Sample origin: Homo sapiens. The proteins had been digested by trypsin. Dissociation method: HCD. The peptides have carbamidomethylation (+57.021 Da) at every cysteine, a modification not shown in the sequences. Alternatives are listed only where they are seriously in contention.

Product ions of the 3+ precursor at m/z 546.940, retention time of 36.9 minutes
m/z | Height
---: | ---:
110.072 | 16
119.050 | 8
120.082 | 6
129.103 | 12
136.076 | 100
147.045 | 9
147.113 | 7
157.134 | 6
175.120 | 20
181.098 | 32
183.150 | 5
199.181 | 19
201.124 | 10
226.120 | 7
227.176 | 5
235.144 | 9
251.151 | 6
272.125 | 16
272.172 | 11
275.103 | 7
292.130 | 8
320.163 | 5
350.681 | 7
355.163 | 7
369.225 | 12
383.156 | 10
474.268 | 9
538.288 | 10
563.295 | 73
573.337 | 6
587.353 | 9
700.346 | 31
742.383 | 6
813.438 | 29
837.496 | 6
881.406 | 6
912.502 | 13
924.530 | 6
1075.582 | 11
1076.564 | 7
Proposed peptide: YQDGVYVLHPQYR isolated at M+1 [0.90]
PTMs: none
Formula: C76H108N20O21
Calculated mass: 1636.7998 Da
Matched intensity: 55%
Fragment annotation:
ion	m/z
immonium H	110.072
immonium Y	136.076
y1	175.120
int(PQ)	226.120
int(LH)	251.151
int(DGV)	272.125
b2-NH3	275.103
b2	292.130
int(GVY)	320.163
y5²⁺	350.681
y8²⁺	538.288
y4	563.295
y6	813.438
y7	912.502